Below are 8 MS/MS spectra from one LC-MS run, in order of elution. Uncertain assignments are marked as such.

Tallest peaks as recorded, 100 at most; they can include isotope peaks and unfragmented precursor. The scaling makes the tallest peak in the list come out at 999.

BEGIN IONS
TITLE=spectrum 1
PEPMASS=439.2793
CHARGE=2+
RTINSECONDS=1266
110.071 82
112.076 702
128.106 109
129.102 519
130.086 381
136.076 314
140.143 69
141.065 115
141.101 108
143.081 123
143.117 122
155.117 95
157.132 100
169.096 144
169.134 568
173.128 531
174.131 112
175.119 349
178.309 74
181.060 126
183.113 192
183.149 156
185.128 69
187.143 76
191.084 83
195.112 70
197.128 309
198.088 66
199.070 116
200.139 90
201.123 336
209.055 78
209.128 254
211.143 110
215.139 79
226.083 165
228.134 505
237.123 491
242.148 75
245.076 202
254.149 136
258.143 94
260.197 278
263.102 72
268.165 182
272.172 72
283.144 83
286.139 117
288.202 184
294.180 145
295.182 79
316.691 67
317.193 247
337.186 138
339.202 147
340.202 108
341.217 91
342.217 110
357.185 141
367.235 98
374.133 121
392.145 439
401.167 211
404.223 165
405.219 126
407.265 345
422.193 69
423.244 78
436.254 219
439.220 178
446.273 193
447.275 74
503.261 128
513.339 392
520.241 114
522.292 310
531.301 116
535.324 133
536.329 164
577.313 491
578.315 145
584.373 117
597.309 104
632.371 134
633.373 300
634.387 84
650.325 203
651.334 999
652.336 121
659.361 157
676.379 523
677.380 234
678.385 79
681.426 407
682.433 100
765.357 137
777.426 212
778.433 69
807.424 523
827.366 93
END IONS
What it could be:
1. (+26.02)-VAPAPAVVK 0.30
Fragment annotation:
513.339,y5
584.373,y6 +A
681.426,y7 +P
341.217,y7²⁺
197.128,b2 +(+26.02)-VA
294.180,b3 +P
632.371,b7
129.102,y1-H2O
130.086,y1-NH3
169.134,a2
682.433,y7 isotope

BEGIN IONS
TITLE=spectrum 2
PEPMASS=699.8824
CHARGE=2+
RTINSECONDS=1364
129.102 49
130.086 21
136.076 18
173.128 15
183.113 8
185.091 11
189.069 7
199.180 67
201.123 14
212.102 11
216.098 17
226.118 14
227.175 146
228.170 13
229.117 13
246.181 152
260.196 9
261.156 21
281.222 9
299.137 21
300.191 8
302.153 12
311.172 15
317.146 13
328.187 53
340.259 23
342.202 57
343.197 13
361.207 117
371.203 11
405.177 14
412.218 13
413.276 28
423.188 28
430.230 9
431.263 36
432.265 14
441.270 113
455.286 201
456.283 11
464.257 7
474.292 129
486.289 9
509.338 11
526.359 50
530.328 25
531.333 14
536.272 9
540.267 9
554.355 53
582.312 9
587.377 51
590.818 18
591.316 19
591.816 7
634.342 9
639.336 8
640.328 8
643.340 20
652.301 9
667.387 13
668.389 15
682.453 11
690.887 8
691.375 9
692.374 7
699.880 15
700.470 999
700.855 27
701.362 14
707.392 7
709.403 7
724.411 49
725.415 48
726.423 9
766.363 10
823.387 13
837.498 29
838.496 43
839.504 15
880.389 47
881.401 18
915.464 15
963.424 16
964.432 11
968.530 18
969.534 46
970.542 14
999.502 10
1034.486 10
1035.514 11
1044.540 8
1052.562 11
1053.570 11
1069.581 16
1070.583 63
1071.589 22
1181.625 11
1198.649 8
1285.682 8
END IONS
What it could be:
1. LSQTMLGHVGLNK via the M+1 peak 0.90
Elemental formula: C60H104N18O18S | Monoisotopic mass: 1396.7497 Da | Intensity explained: 20% | Bond coverage: 9 of 12 | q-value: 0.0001 | Protein's organism: Mus musculus
Fragment annotation:
261.156,y2 +NK
431.263,y4 +GL
530.328,y5 +V
667.387,y6 +H
724.411,y7 +G
837.498,y8 +L
968.530,y9 +M
1069.581,y10 +T
201.123,b2 +LS
430.230,b4 +QT
129.102,y1-H2O
130.086,y1-NH3
707.392,y7-NH3
1052.562,y10-NH3
590.818,y11-NH3²⁺
183.113,b2-H2O
311.172,b3-H2O
412.218,b4-H2O
173.128,a2
432.265,y4 isotope
531.333,y5 isotope
591.316,y11-NH3²⁺ isotope
591.816,y11-NH3²⁺ 2nd isotope
668.389,y6 isotope
725.415,y7 isotope
726.423,y7 2nd isotope
838.496,y8 isotope
839.504,y8 2nd isotope
969.534,y9 isotope
970.542,y9 2nd isotope
1053.570,y10-NH3 isotope
1070.583,y10 isotope
1071.589,y10 2nd isotope

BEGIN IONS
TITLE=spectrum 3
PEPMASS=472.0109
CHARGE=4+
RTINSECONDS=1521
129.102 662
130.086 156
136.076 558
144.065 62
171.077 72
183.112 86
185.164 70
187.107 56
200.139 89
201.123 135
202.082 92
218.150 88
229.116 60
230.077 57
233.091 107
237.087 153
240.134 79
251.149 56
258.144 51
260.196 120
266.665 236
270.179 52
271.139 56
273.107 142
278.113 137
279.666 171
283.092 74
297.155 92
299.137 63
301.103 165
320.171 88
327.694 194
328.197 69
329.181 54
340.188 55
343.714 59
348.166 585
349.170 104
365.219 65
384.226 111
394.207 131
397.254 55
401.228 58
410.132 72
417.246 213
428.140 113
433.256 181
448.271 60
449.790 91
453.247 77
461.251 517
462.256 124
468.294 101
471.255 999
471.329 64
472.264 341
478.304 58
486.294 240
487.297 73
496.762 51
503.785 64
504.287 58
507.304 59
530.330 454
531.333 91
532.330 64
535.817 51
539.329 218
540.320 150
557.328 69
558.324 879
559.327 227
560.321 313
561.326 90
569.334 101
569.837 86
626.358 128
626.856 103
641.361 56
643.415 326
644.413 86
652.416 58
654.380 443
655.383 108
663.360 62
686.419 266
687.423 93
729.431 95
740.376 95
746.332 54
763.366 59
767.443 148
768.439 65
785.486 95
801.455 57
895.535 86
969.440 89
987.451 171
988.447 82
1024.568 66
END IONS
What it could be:
1. EVQLQESGGGLVKPGGSLK via the M+2 peak 0.80
Fragment annotation:
260.196,y2 +LK
558.324,y6
279.666,y6²⁺
686.419,y7 +K
343.714,y7²⁺
785.486,y8 +V
449.790,y9²⁺ +L
478.304,y10²⁺ +G
229.116,b2 +EV
663.360,b13²⁺
129.102,y1-H2O
130.086,y1-NH3
540.320,y6-H2O
201.123,a2
329.181,a3
559.327,y6 isotope
687.423,y7 isotope

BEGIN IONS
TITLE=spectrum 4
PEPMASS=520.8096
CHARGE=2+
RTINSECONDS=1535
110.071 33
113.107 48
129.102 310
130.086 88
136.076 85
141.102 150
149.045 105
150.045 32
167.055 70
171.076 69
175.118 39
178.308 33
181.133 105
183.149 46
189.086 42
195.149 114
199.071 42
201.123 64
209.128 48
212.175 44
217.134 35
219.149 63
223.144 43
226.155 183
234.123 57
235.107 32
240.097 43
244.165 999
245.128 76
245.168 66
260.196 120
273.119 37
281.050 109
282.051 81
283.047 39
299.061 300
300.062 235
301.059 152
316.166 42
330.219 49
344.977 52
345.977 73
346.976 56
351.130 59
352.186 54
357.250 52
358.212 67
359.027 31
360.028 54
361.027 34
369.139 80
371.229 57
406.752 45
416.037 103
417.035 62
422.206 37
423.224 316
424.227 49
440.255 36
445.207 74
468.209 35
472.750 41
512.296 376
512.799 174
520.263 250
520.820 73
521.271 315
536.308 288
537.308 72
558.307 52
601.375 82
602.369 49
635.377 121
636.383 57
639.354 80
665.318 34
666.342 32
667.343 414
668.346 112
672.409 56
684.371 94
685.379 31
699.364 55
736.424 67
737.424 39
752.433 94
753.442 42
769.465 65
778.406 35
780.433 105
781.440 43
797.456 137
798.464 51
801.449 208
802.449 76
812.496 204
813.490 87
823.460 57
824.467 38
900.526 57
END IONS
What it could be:
1. (+26.02)-ALTQFPLPK 0.85
Monoisotopic mass: 1039.6066 Da | Intensity explained: 39% | Bond coverage: 3 of 8 | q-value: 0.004
Fragment annotation:
244.165,y2 +PK
357.250,y3 +L
601.375,y5 +FP
440.255,b4
684.371,b6 +FP
797.456,b7 +L
129.102,y1-H2O
130.086,y1-NH3
226.155,y2-H2O
423.224,b4-NH3
667.343,b6-NH3
780.433,b7-NH3
183.149,a2
769.465,a7
512.296,parent-NH3²⁺
358.212,FPL internal
245.168,y2 isotope
424.227,b4-NH3 isotope
512.799,parent-NH3²⁺ isotope
668.346,b6-NH3 isotope
685.379,b6 isotope
781.440,b7-NH3 isotope
798.464,b7 isotope

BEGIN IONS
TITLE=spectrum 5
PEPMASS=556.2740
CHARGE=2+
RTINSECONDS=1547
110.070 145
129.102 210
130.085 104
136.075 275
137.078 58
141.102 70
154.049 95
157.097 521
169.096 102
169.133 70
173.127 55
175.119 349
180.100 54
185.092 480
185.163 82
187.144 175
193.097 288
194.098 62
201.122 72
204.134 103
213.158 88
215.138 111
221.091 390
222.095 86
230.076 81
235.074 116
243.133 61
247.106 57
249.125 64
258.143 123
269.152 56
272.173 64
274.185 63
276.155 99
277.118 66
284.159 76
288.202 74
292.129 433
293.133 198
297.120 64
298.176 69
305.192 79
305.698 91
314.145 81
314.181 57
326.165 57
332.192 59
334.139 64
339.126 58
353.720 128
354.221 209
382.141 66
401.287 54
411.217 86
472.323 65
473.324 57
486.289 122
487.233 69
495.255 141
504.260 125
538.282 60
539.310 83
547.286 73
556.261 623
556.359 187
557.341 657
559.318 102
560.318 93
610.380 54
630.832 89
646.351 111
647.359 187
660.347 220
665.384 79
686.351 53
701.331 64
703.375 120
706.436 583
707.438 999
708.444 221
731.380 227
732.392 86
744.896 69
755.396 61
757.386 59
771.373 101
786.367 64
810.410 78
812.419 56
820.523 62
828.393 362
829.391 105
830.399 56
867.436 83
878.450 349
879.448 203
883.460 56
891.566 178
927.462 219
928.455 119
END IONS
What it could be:
1. (+26.02)-SAVGFEYQGK 0.70
Fragment annotation:
204.134,y2 +GK
332.192,y3 +Q
495.255,y4 +Y
771.373,y6 +FE
828.393,y7 +G
927.462,y8 +V
185.092,b2 +(+26.02)-SA
284.159,b3 +V
129.102,y1-H2O
130.085,y1-NH3
314.181,y3-H2O
157.097,a2
136.075,Imm-Y
137.078,Imm-Y isotope
829.391,y7 isotope
830.399,y7 2nd isotope

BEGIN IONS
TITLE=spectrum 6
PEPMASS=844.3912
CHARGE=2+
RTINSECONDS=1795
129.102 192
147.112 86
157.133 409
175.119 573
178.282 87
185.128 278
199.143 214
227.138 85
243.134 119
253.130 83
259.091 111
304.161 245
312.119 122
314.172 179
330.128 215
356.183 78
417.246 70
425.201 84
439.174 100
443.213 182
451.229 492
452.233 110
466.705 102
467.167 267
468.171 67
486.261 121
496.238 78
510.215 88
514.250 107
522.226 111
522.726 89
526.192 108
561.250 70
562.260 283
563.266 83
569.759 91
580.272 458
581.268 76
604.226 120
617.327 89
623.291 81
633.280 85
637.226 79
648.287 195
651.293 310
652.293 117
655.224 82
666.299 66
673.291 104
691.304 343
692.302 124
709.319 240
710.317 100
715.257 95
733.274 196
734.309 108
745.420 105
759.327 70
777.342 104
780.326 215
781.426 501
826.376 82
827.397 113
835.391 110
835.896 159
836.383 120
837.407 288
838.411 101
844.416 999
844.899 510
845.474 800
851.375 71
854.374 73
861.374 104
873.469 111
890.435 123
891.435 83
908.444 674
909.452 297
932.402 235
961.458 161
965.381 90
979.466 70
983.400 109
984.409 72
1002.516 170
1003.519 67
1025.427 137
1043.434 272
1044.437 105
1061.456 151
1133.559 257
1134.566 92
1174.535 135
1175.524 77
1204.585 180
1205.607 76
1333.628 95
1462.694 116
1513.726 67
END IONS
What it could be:
1. ALEEALEAKEEFER plus an aluminium ion in place of three protons (+23.958 Da), site not determined 0.90
Protein's organism: Mus musculus
Fragment annotation:
175.119,y1 +R
304.161,y2 +E
451.229,y3 +F
580.272,y4 +E
709.319,y5 +E
837.407,y6 +K
908.444,y7 +A
1061.456,y8 +E(+23.96)
1174.535,y9 +L
623.291,y10²⁺ +A
185.128,b2 +AL
314.172,b3 +E
443.213,b4 +E
514.250,b5 +A
780.326,b7 +LE(+23.96)
851.375,b8 +A
979.466,b9 +K
562.260,y4-H2O
691.304,y5-H2O
890.435,y7-H2O
1043.434,y8-H2O
522.226,y8-H2O²⁺
425.201,b4-H2O
496.238,b5-H2O
961.458,b9-H2O
157.133,a2
835.391,parent-H2O²⁺
243.134,LE internal
259.091,EE internal
312.119,EEA-H2O internal
330.128,EEA internal
452.233,y3 isotope
522.726,y8-H2O²⁺ isotope
563.266,y4-H2O isotope
692.302,y5-H2O isotope
710.317,y5 isotope
835.896,parent-H2O²⁺ isotope
838.411,y6 isotope
891.435,y7-H2O isotope
909.452,y7 isotope
1044.437,y8-H2O isotope

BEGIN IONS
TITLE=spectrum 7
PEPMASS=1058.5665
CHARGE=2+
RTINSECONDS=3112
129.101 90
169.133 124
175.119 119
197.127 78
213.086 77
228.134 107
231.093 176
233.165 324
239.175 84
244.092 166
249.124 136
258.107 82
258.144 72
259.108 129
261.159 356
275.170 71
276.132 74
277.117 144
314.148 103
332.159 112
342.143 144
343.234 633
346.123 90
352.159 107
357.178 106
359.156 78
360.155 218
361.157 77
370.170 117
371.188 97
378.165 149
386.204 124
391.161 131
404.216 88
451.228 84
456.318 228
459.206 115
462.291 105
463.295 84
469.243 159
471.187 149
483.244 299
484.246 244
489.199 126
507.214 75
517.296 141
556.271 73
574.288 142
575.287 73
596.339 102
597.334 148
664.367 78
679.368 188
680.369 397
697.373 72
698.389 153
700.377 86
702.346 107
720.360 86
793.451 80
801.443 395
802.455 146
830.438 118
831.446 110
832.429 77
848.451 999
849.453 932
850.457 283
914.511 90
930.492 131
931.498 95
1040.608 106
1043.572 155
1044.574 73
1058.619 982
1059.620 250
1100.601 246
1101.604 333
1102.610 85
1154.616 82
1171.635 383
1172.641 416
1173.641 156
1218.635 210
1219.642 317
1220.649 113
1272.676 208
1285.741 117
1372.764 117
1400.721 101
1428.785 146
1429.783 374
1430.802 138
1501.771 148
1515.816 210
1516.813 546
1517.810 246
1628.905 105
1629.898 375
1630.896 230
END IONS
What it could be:
1. AGSATVLSGSIAGLEGGSQ(+0.98)LALR 0.75
Fragment annotation:
175.119,y1 +R
1101.604,y11
1172.641,y12 +A
1372.764,y14 +SI
1429.783,y15 +G
1516.813,y16 +S
1629.898,y17 +L
469.243,b6-H2O
1102.610,y11 isotope
1173.641,y12 isotope
1517.810,y16 isotope
1630.896,y17 isotope

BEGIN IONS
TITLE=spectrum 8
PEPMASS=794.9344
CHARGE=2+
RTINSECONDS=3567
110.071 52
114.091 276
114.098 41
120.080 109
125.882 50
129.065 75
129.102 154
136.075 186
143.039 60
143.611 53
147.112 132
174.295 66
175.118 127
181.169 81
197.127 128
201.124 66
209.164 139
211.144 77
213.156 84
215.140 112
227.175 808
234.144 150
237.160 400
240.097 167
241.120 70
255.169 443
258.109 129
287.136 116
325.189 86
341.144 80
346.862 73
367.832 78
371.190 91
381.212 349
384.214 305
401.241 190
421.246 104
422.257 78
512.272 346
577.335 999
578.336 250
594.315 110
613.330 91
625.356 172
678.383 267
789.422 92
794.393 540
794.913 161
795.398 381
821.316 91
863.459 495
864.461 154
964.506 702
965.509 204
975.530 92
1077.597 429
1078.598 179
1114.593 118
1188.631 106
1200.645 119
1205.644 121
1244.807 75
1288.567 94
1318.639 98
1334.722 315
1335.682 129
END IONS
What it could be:
1. (+42.01)-VLEQLTGQTPVFSK 0.85
Elemental formula: C72H117N17O23 | Monoisotopic mass: 1587.8508 Da | Intensity explained: 67% | Bond coverage: 10 of 13 | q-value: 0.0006 | Protein's organism: Mus musculus
Fragment annotation:
147.112,y1 +K
234.144,y2 +S
381.212,y3 +F
577.335,y5 +PV
678.383,y6 +T
863.459,y8 +GQ
964.506,y9 +T
1077.597,y10 +L
1205.644,y11 +Q
255.169,b2 +(+42.01)-VL
384.214,b3 +E
512.272,b4 +Q
625.356,b5 +L
129.102,y1-H2O
789.422,y7-NH3
1188.631,y11-NH3
594.315,y11-H2O²⁺
237.160,b2-H2O
114.091,a1
227.175,a2
197.127,PV internal
215.140,LT internal
240.097,EQ-H2O internal
258.109,EQ internal
287.136,TGQ internal
371.190,LEQ internal
120.080,Imm-F
578.336,y5 isotope
864.461,y8 isotope
965.509,y9 isotope
1078.598,y10 isotope

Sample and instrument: Biological source: Mus musculus. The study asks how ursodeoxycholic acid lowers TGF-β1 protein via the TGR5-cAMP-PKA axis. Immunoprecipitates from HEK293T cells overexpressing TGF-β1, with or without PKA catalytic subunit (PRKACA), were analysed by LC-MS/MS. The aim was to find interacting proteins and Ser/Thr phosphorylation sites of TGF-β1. The sample was digested using trypsin. Spectra were acquired by HCD fragmentation; the instrument was Orbitrap Fusion Lumos.